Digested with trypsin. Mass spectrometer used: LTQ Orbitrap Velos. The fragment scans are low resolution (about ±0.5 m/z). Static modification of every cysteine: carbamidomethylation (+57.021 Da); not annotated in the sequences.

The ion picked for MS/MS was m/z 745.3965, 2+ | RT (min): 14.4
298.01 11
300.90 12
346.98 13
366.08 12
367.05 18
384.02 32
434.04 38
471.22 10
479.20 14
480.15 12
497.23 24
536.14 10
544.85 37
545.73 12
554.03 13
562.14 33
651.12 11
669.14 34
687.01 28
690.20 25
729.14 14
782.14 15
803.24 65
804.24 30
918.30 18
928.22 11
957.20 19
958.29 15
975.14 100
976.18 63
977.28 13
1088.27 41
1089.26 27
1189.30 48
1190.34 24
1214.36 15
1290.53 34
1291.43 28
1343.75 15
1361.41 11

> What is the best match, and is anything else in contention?
AQTTLGDLKQSAEK
P(correct): 99%

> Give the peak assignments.
300.90  b3
346.98  y3
384.02  b4-H2O
434.04  y4
479.20  y9-H2O²⁺
497.23  b5-H2O
544.85  y10²⁺
554.03  b6-H2O
562.14  y5
669.14  b7-H2O
687.01  b7
690.20  y6
782.14  b8-H2O
803.24  y7
804.24  y7 M+1
918.30  y8
928.22  b9
975.14  y9
976.18  y9 M+1
1088.27  y10
1089.26  y10 M+1
1189.30  y11
1190.34  y11 M+1
1214.36  b12
1290.53  y12
1291.43  y12 M+1